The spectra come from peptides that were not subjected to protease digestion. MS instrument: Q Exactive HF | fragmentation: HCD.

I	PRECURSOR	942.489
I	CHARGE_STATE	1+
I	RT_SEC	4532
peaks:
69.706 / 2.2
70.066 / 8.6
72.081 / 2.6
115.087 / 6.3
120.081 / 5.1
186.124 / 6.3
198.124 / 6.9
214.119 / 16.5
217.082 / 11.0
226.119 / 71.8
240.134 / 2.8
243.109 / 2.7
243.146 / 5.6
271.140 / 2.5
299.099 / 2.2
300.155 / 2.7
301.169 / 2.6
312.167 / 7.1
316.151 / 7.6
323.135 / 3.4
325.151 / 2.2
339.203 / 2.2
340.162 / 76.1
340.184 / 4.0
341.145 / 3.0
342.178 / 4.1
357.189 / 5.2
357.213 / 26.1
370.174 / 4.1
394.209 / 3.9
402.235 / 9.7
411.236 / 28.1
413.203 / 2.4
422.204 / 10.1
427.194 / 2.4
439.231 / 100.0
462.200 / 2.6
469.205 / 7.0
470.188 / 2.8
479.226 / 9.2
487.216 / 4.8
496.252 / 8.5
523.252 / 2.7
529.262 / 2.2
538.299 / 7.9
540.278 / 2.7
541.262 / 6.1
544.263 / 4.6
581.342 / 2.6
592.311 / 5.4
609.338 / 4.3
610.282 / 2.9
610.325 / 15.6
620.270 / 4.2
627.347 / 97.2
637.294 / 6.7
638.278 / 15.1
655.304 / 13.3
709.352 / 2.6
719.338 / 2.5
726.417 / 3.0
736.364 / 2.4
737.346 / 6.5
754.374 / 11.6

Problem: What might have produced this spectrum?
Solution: SEVPQNVGL - 0.99

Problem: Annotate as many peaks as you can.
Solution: {"y4": 402.235, "y6 +PQ": 627.347, "y7 +V": 726.417, "b2 +SE": 217.082, "b3 +V": 316.151, "b4 +P": 413.203, "b5 +Q": 541.262, "b6 +N": 655.304, "b7 +V": 754.374, "y6-NH3": 610.325, "b5-H2O": 523.252, "b6-H2O": 637.294, "b6-NH3": 638.278, "b7-H2O": 736.364, "b7-NH3": 737.346, "int(NVG)": 271.140, "int(PQN)": 340.162, "int(QNV)": 342.178, "int(VPQN)": 439.231, "int(PQNVG)": 496.252, "P immonium": 70.066, "V immonium": 72.081}